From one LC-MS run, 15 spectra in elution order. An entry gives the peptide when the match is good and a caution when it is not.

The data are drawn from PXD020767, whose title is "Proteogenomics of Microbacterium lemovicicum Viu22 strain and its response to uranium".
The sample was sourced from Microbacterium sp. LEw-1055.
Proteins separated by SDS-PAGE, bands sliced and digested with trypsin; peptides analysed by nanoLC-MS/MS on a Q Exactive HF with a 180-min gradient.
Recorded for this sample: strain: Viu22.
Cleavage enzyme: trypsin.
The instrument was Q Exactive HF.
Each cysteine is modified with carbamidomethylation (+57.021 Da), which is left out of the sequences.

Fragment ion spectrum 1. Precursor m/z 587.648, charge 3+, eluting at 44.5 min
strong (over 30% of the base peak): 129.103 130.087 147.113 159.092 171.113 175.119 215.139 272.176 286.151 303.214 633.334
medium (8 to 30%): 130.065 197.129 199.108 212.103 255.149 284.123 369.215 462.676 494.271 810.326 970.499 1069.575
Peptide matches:
1. TPPPDAIVSHLSGGEKR (0.90)
Fragment annotation: 171.113 [a2]; 175.119 [y1]; 199.108 [b2]; 284.123 [int PDA]; 303.214 [y2]; 633.334 [y6]; 970.499 [y9]; 1069.575 [y10]

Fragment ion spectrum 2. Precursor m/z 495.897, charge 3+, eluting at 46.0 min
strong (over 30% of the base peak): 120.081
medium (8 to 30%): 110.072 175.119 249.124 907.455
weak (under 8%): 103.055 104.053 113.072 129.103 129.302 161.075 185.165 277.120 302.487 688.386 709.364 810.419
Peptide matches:
1. FEGMNPTGSFKDR (0.90)
Fragment annotation: 104.053 [imm(M)]; 120.081 [imm(F)]; 175.119 [y1]; 249.124 [a2]; 277.120 [b2]; 709.364 [y6]; 810.419 [y7]; 907.455 [y8]

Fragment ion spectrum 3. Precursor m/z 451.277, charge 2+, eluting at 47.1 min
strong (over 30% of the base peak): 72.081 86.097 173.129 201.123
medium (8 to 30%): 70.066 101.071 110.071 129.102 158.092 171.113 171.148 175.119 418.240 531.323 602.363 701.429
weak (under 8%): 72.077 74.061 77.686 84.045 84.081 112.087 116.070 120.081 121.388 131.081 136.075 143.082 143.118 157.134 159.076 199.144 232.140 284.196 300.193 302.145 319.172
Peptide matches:
1. TVVALVSGR (0.99)
Fragment annotation: 72.081 [imm(V)]; 74.061 [a1]; 86.097 [imm(L/I)]; 112.087 [imm(R-NH3)]; 143.118 [int VA-CO]; 158.092 [y1-NH3]; 171.113 [int VA]; 171.148 [int VV-CO]; 173.129 [a2]; 175.119 [y1]; 199.144 [int VV]; 201.123 [b2]; 232.140 [y2]; 284.196 [int VAL]; 300.193 [b3]; 302.145 [y3-NH3]; 319.172 [y3]; 418.240 [y4]; 531.323 [y5]; 602.363 [y6]; 701.429 [y7]

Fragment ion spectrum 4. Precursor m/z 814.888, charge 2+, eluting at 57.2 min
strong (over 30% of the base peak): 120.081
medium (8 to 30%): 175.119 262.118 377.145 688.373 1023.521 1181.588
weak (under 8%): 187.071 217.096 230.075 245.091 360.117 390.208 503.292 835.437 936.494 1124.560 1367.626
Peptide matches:
1. FNDAGTSTFGQISQR (0.99)
Fragment annotation: 120.081 [imm(F)]; 175.119 [y1]; 187.071 [int DA]; 230.075 [int ND]; 245.091 [b2-NH3]; 262.118 [b2]; 360.117 [b3-NH3]; 377.145 [b3]; 390.208 [y3]; 503.292 [y4]; 688.373 [y6]; 835.437 [y7]; 936.494 [y8]; 1023.521 [y9]; 1124.560 [y10]; 1181.588 [y11]

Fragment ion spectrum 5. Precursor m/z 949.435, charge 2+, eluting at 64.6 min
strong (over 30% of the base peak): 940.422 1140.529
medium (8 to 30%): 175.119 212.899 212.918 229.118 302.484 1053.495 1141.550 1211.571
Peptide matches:
1. LDEGGSQASLPAMSSYER (0.90)
Fragment annotation: 175.119 [y1]; 229.118 [b2]; 940.422 [y8]; 1053.495 [y9]; 1140.529 [y10]; 1211.571 [y11]

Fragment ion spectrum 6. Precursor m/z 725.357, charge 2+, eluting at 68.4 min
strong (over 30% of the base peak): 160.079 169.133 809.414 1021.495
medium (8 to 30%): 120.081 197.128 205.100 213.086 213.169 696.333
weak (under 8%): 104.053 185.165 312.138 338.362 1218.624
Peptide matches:
1. MTPVPDLGEATYR (0.90)
Fragment annotation: 104.053 [imm(M)]; 169.133 [int PV-CO]; 197.128 [int PV]; 205.100 [a2]; 213.086 [int PD]; 312.138 [b3-H2O]; 696.333 [y6]; 809.414 [y7]; 1021.495 [y9]

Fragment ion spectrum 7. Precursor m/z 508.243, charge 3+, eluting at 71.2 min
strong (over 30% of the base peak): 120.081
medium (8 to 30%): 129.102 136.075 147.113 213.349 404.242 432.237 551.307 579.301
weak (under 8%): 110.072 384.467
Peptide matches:
1. RQFFFPYDSGMK (0.90)
Fragment annotation: 120.081 [imm(F)]; 129.102 [y1-H2O]; 136.075 [imm(Y)]; 147.113 [y1]; 404.242 [a3]; 432.237 [b3]; 551.307 [a4]; 579.301 [b4]

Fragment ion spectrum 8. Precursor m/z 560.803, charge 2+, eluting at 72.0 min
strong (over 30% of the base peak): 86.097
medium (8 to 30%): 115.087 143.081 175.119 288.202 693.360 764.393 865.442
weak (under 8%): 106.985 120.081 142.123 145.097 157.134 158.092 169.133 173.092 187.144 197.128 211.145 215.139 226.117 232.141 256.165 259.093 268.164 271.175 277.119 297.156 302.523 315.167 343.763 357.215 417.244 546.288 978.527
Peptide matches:
1. AAITAFEELR (0.99)
Fragment annotation: 86.097 [imm(L/I)]; 115.087 [a2]; 120.081 [imm(F)]; 143.081 [b2]; 145.097 [int TA-CO]; 158.092 [y1-NH3]; 173.092 [int TA]; 175.119 [y1]; 187.144 [int IT-CO]; 197.128 [int IT-H2O]; 215.139 [int IT]; 256.165 [b3]; 259.093 [int EE]; 271.175 [y2-NH3]; 277.119 [int FE]; 288.202 [y2]; 357.215 [b4]; 417.244 [y3]; 546.288 [y4]; 693.360 [y5]; 764.393 [y6]; 865.442 [y7]; 978.527 [y8]

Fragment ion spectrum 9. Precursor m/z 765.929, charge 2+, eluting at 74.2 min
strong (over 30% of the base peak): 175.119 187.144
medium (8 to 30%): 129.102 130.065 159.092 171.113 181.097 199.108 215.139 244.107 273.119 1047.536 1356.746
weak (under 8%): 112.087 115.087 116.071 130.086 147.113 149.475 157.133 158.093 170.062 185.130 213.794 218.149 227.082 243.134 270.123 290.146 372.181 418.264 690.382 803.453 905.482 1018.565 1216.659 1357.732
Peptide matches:
1. TIIRDELSTIVDR (0.99)
Fragment annotation: 112.087 [imm(R-NH3)]; 158.093 [y1-NH3]; 175.119 [y1]; 187.144 [a2]; 215.139 [b2]; 243.134 [int EL]; 273.119 [y2-NH3]; 290.146 [y2]; 372.181 [y3-NH3]; 690.382 [y6]; 803.453 [y7]; 1047.536 [y9]; 1356.746 [b12]

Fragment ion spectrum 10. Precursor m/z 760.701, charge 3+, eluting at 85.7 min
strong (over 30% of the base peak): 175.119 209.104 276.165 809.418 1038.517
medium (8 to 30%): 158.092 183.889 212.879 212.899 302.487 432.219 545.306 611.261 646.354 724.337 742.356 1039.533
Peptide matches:
1. HADFASIGTNDLTQYTLAADR (0.90)
Fragment annotation: 158.092 [y1-NH3]; 175.119 [y1]; 209.104 [b2]; 432.219 [y4]; 545.306 [y5]; 611.261 [b6-H2O]; 646.354 [y6]; 724.337 [b7-H2O]; 742.356 [b7]; 809.418 [y7]; 1038.517 [y9]

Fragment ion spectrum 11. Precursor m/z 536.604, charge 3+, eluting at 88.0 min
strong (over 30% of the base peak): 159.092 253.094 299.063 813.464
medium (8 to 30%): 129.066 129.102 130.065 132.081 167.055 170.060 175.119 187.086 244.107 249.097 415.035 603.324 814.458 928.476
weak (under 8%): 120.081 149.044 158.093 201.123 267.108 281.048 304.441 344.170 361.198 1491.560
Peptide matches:
1. AGWVEHDPLEIWR (0.99)
Fragment annotation: 129.066 [b2]; 158.093 [y1-NH3]; 159.092 [imm(W)]; 175.119 [y1]; 244.107 [int GW]; 249.097 [int EH-H2O]; 253.094 [int HD]; 267.108 [int EH]; 344.170 [y2-NH3]; 361.198 [y2]; 603.324 [y4]; 813.464 [y6]

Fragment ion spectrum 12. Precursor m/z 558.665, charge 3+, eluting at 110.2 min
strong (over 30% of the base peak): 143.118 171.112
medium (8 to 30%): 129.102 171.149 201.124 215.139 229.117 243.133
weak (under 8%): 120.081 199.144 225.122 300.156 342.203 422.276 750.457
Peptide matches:
1. AVELVVEALAGTVFKK (0.90)
Fragment annotation: 120.081 [imm(F)]; 129.102 [y1-H2O]; 143.118 [a2]; 171.112 [b2]; 171.149 [int VV-CO]; 199.144 [int VV]; 201.124 [int TV]; 215.139 [int EL-CO]; 225.122 [int EL-H2O]; 229.117 [int VE]; 243.133 [int EL]; 300.156 [b3]; 342.203 [int VEL]; 422.276 [y3]; 750.457 [y7]

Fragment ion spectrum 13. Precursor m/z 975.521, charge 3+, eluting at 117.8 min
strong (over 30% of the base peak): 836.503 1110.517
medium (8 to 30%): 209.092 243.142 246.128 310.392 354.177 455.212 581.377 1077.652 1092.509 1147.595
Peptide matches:
1. CLVVDAHDSLPLEDALVQLPSAPVPLR (0.60)
Fragment annotation: 246.128 [a2]; 455.212 [int PLED]; 581.377 [y5]; 836.503 [y8]; 1077.652 [y10]; 1092.509 [b10-H2O]; 1110.517 [b10]

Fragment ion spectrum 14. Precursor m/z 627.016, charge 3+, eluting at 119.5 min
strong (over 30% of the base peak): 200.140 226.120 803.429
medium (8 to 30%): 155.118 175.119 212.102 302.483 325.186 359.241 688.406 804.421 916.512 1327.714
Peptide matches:
1. NIPQVPNSLLDSLEALR (0.90)
Fragment annotation: 175.119 [y1]; 200.140 [a2]; 212.102 [int PN]; 226.120 [int PQ]; 325.186 [b3]; 359.241 [y3]; 688.406 [y6]; 803.429 [y7]; 916.512 [y8]; 1327.714 [y12]

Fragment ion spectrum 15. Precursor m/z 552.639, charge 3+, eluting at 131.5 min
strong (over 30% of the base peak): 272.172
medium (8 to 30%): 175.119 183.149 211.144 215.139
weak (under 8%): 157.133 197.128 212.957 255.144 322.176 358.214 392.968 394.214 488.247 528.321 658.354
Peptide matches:
1. ELPLFVALDGITDPR (0.90)
Fragment annotation: 175.119 [y1]; 183.149 [int LP-CO]; 211.144 [int LP]; 215.139 [a2]; 255.144 [y2-NH3]; 272.172 [y2]; 322.176 [b3-H2O]; 358.214 [int PLF]; 488.247 [y4]; 528.321 [int PLFVA]; 658.354 [y6]